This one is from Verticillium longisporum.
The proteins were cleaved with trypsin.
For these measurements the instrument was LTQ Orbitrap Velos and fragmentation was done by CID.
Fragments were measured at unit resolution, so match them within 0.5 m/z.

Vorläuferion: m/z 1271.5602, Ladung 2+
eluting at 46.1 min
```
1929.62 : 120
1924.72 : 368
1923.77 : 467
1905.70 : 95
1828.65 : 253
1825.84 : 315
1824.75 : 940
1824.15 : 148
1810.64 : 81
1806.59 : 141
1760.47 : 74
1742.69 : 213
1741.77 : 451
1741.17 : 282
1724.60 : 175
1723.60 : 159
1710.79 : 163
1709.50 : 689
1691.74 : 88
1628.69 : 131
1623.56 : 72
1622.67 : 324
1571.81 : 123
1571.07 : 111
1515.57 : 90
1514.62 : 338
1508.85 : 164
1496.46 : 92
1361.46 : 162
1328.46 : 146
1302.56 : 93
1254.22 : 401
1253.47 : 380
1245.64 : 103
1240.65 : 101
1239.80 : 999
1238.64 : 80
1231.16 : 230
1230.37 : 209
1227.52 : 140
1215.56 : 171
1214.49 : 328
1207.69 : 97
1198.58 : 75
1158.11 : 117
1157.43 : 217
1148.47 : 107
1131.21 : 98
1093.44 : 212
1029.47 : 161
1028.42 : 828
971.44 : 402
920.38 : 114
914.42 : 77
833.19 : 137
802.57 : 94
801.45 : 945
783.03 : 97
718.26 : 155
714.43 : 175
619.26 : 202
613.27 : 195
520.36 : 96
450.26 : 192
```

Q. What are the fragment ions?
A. 450.26 y4, 613.27 y5 +Y, 714.43 y6 +T, 801.45 y7 +S, 914.42 y8 +L, 971.44 y9 +G, 1028.42 y10 +G, 1214.49 y11 +W, 1361.46 y12 +M(+15.99), 1622.67 y14 +NM(+15.99), 1709.50 y15 +S, 1824.75 y16 +D, 1923.77 y17 +V, 1093.44 y19(2+) +YV, 1157.43 y20(2+) +Q, 520.36 b4, 619.26 b5 +V, 718.26 b6 +V, 920.38 b8 +DS, 1328.46 b11 +NM(+15.99)M(+15.99), 1514.62 b12 +W, 1628.69 b14 +GG, 1741.77 b15 +L, 1828.65 b16 +S, 1198.58 b21(2+), 1691.74 y15-H2O, 1905.70 y17-H2O, 1148.47 y20-H2O(2+), 802.57 y7 iso1, 1029.47 y10 iso1, 1215.56 y11 iso1, 1515.57 b12 iso1, 1623.56 y14 iso1, 1742.69 b15 iso1, 1825.84 y16 iso1, 1924.72 y17 iso1

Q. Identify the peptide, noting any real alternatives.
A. IDQYVVDSNM(+15.99)M(+15.99)WGGLSTYDTSK
Confidence in the match: 0.99

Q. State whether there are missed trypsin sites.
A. No.

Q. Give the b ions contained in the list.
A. b4, b5, b6, b8, b11, b12, b14, b15, b16 and b21.

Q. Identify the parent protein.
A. FAD-binding PCMH-type domain-containing protein (BN1723_017556, A0A0G4L740), residues 311 to 332 (not unique: other genes encoding it, 2).